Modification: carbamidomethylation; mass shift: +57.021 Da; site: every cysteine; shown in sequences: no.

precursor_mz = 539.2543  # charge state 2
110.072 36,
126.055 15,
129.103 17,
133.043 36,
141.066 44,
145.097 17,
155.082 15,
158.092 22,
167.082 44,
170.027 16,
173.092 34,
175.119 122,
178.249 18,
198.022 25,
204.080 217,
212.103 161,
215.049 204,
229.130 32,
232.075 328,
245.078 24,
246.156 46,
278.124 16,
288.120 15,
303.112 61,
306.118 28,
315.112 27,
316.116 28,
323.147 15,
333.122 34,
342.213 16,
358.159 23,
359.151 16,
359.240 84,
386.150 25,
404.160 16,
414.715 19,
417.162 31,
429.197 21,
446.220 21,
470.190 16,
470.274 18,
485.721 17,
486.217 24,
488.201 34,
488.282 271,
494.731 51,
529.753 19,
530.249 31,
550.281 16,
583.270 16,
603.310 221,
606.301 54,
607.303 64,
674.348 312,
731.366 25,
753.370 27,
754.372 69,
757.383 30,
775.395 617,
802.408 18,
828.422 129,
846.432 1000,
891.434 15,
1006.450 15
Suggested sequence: ACATADEIAR
Certainty: 0.99
Other contenders: nothing close
Chemical formula: C42H72N14O17S
Theoretical neutral mass: 1076.4921 Da
Matched intensity: 78%
Neutral mass: 1076.494 Da
Interpreted peaks: 846.432 y8 | 775.395 y7 | 232.075 b2 | 674.348 y6 | 488.282 y4 | 603.310 y5 | 204.080 a2 | 828.422 y8-H2O | 175.119 y1 | 359.240 y3 | 303.112 b3 | 494.731 y9-H2O++ | 246.156 y2 | 133.043 imm C(cam) | 173.092 internal AT | 333.122 internal CAT | 229.130 y2-NH3 | 417.162 internal TADE | 530.249 precursor-H2O++ | 757.383 y7-H2O | 316.116 internal ADE | 315.112 internal CAT-H2O | 386.150 b4-H2O | 245.078 internal DE | 358.159 internal DEI | 158.092 y1-NH3 | 429.197 internal ADEI | 414.715 y8-H2O++ | 470.274 y4-H2O | 145.097 internal AT-CO | 404.160 b4 | 342.213 y3-NH3 | 155.082 internal AT-H2O | 288.120 internal TAD

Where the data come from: Taxon: Moorella thermoacetica ATCC 39073. Conditions of this sample: strain: ATCC 39073. The digestion used trypsin. Fragmentation by HCD; spectra measured on Orbitrap Fusion Lumos.